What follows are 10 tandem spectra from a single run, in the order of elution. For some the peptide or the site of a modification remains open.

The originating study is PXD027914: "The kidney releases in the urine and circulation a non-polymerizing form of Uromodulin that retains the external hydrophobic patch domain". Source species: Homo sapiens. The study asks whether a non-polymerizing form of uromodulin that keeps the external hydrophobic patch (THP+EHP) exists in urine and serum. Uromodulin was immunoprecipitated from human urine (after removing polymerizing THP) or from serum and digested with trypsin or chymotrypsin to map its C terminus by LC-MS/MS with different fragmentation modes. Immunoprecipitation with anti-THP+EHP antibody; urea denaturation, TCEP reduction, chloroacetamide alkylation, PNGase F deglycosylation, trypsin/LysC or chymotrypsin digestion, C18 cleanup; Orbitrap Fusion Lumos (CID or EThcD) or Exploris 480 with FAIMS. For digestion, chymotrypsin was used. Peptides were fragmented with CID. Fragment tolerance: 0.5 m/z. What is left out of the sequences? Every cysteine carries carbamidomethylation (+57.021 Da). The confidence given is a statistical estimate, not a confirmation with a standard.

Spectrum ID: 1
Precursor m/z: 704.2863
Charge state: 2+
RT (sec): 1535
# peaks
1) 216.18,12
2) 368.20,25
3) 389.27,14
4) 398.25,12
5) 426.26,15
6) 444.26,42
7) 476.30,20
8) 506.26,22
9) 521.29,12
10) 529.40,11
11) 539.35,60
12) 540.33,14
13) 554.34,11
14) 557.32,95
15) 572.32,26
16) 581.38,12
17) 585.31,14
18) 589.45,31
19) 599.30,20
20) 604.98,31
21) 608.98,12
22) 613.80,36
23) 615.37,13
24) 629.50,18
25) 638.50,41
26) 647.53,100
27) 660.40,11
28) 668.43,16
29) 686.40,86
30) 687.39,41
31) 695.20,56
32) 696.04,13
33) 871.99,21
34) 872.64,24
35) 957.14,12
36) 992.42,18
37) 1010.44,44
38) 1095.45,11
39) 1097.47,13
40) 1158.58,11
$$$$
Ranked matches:
- EAGADHN(deam)SNISEY | 0.55
- EAGADHNSN(deam)ISEY | 0.40
The doubt is over which residue is modified.
Taxon: Homo sapiens
Peak annotations (first sequence): 398.25 is y3; 426.26 is b5-H2O; 444.26 is b5; 581.38 is b6; 613.80 is b12 2+; 695.20 is precursor-H2O 2+; 992.42 is b10-H2O; 1010.44 is b10; 1097.47 is b11

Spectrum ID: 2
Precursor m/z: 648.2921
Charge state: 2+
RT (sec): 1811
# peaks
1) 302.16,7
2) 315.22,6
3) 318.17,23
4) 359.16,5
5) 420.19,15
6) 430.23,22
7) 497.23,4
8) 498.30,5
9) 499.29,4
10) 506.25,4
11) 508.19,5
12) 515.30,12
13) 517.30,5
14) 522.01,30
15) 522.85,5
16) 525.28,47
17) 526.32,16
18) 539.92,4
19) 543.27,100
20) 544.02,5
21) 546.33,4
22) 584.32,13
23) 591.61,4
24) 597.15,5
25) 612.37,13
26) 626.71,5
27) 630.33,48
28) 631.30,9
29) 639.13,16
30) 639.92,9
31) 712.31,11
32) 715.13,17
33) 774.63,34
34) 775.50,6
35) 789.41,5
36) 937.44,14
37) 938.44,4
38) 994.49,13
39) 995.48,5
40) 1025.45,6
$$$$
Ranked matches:
- RNPDNDPQGPW | 0.90
PTMs: none | Formula: C55H78N18O19 | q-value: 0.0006 | Taxon: Homo sapiens
Peak annotations: 302.16 is y2; 359.16 is y3; 584.32 is y5; 597.15 is b5; 639.13 is precursor-H2O 2+; 712.31 is b6; 937.44 is b8; 938.44 is b8 13C; 994.49 is b9; 995.48 is b9 13C; 1025.45 is y9

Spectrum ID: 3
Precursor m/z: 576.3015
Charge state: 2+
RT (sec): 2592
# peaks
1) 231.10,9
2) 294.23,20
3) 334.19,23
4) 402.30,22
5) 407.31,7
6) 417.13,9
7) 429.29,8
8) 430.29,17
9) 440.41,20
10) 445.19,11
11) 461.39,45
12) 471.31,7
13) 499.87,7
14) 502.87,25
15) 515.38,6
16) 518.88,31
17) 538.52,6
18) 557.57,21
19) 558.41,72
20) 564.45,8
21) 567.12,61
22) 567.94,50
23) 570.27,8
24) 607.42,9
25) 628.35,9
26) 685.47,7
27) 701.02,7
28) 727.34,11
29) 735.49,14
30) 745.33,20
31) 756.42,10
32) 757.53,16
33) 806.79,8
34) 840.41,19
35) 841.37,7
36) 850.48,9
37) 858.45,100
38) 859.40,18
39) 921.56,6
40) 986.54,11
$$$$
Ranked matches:
- DDADKTVIKF | 0.99
PTMs: none | Formula: C51H82N12O18 | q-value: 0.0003 | Taxon: Homo sapiens
Peak annotations: 231.10 is b2; 294.23 is y2; 407.31 is y3; 417.13 is b4; 461.39 is y8 2+; 518.88 is y9 2+; 567.12 is precursor-H2O 2+; 607.42 is y5; 628.35 is b6-H2O; 727.34 is b7-H2O; 735.49 is y6; 745.33 is b7; 840.41 is b8-H2O; 850.48 is y7; 858.45 is b8; 859.40 is b8 13C; 921.56 is y8; 986.54 is b9

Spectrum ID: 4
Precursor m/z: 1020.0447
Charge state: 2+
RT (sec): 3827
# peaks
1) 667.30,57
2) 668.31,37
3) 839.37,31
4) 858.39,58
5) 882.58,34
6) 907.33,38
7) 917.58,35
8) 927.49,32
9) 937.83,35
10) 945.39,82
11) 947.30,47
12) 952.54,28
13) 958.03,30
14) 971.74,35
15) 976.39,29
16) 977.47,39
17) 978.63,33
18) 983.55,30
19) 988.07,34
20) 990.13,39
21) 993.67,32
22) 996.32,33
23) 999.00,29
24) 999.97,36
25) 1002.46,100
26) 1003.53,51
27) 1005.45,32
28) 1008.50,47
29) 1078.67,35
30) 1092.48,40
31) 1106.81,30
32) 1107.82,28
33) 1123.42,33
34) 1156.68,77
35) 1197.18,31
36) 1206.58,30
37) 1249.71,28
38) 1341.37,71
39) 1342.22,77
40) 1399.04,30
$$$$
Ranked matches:
- IIKIHDINDNEPIFTKE | 0.45
- another sequence or form | 0.55
Peak annotations: 977.47 is y8; 1092.48 is y9; 1206.58 is y10

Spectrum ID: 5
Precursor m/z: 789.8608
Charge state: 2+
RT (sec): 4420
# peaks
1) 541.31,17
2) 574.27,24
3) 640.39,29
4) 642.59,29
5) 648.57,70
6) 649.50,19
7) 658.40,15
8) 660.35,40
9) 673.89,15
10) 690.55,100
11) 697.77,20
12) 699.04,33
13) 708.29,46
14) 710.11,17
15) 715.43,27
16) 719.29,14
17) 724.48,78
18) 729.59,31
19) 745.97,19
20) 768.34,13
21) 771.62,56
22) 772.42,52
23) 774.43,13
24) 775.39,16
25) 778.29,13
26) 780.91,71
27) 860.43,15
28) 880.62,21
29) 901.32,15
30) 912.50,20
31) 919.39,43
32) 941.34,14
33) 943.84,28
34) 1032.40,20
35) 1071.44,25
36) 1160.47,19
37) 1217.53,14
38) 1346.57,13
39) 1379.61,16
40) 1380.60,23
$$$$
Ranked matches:
- STGQDTEAELQDATL | 0.90
PTMs: none | Formula: C63H103N17O30 | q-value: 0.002 | Taxon: Homo sapiens
Peak annotations: 660.35 is y6; 719.29 is b7; 780.91 is precursor-H2O 2+; 860.43 is y8; 901.32 is b9-H2O; 919.39 is b9; 1032.40 is b10; 1160.47 is b11; 1346.57 is b13

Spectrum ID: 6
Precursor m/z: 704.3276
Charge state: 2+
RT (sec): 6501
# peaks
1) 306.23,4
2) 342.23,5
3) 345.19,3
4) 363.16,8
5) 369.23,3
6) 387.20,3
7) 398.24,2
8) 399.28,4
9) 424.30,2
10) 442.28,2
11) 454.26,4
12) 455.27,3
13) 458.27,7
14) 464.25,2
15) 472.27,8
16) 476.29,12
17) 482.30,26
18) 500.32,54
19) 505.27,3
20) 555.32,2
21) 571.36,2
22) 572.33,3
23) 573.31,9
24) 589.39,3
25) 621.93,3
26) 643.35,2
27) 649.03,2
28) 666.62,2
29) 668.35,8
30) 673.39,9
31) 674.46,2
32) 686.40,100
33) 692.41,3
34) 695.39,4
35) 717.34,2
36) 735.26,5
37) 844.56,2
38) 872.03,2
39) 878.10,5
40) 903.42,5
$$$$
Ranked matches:
- TCSSEGLPAPEIF | 0.35
- another sequence or form | 0.65
Peak annotations: 505.27 is y4; 673.39 is y6; 674.46 is y6 13C; 695.39 is precursor-H2O 2+; 717.34 is b7-H2O; 735.26 is b7; 903.42 is b9

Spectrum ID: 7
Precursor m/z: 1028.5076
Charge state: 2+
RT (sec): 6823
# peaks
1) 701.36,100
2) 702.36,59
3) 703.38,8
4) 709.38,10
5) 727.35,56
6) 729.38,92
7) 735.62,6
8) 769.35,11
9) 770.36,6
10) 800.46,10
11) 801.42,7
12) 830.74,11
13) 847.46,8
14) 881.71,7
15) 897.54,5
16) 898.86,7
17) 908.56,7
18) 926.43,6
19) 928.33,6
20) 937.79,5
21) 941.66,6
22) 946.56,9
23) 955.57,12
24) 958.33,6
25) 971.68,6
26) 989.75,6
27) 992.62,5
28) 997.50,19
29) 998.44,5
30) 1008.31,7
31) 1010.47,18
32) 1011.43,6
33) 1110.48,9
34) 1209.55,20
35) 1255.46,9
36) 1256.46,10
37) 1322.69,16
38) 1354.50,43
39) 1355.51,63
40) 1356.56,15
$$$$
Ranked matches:
- VFSDDGIIVIHPVDCEIQ | 0.90
PTMs: only the fixed ones | Formula: C91H142N22O30S | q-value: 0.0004 | Taxon: Homo sapiens
Peak annotations: 709.38 is y12-H2O 2+; 847.46 is b8; 946.56 is b9; 955.57 is b17 2+; 997.50 is y8; 998.44 is y8 13C; 1110.48 is y9; 1209.55 is y10; 1322.69 is y11

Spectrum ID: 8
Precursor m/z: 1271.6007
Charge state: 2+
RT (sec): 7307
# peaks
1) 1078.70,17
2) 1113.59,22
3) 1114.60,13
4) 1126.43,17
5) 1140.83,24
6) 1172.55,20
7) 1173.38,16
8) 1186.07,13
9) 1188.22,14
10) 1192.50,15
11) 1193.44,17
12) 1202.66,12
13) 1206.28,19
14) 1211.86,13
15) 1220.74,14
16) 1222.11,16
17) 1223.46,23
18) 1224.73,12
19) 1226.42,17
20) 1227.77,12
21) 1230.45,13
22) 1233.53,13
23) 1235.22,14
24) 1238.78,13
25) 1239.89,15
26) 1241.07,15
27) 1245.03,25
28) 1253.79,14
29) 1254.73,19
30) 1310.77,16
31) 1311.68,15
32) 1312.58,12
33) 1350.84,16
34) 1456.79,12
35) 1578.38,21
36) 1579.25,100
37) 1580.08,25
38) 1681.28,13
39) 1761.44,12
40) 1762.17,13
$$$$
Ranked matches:
- ISVNDLDSGANGQVN(deam)CSLTPHVPF | 0.40
- another sequence or form | 0.60
Peak annotations: 1126.43 is b12-NH3; 1172.55 is y10; 1173.38 is y10 13C; 1456.79 is y13

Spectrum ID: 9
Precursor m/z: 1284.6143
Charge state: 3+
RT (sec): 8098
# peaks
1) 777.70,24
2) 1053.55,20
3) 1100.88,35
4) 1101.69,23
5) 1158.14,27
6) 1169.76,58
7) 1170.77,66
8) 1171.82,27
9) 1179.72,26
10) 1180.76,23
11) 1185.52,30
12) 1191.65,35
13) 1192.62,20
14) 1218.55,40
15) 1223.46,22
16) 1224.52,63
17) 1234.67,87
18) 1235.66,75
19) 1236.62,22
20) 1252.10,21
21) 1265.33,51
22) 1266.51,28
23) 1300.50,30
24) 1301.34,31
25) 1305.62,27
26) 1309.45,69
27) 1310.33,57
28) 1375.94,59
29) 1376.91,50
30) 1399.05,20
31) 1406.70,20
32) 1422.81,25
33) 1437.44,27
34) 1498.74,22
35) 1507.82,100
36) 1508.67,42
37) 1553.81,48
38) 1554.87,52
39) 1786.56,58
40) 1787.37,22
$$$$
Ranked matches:
- GALEAVN(deam)GGPEAARLFPN(deam)STM(ox)VGTGMAPEGISQNEVVY | 0.20
- GALEAVN(deam)GGPEAARLFPN(deam)STMVGTGM(ox)APEGISQNEVVY | 0.15
- GALEAVN(deam)GGPEAARLFPNSTM(ox)VGTGMAPEGISQNEVVY picked at isotope +1 | 0.05
- another sequence or form | 0.60
Peak annotations (first sequence): 1100.88 is b22 2+; 1234.67 is y11; 1235.66 is y11 13C; 1265.33 is b26-H2O 2+; 1305.62 is y12; 1309.45 is b27 2+; 1422.81 is b29 2+; 1498.74 is b31-H2O 2+; 1507.82 is b31 2+; 1554.87 is b16; 1786.56 is b36 2+

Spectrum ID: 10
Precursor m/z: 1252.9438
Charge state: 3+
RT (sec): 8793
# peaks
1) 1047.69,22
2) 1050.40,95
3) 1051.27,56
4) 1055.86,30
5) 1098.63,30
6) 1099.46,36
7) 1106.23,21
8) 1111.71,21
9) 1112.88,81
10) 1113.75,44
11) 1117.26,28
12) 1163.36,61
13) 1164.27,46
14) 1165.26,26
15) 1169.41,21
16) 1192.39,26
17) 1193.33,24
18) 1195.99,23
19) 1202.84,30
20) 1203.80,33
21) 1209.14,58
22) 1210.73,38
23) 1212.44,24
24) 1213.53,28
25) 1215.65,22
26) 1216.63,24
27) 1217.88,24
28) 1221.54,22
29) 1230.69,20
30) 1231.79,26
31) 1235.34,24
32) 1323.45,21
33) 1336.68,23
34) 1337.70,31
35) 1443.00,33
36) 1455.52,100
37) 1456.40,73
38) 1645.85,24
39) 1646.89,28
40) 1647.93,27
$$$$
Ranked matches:
- CSVN(deam)KDIFEVEENTNVTEPLVDIHVPEGQEVTL picked at isotope +2 | 0.20
- CSVNKDIFEVEENTN(deam)VTEPLVDIHVPEGQEVTL picked at isotope +2 | 0.15
- CSVNKDIFEVEEN(deam)TNVTEPLVDIHVPEGQEVTL picked at isotope +2 | 0.15
- CSVNKDIFEVEENTNVTEPLVDIHVPEGQEVTL picked at isotope +3 | 0.05
- another sequence or form | 0.45
A deamidated peptide is hard to tell from a heavier isotope of the unmodified one.
Peak annotations (first sequence): 1055.86 is b18 2+; 1098.63 is y29 3+; 1221.54 is y11; 1336.68 is y12; 1645.85 is y15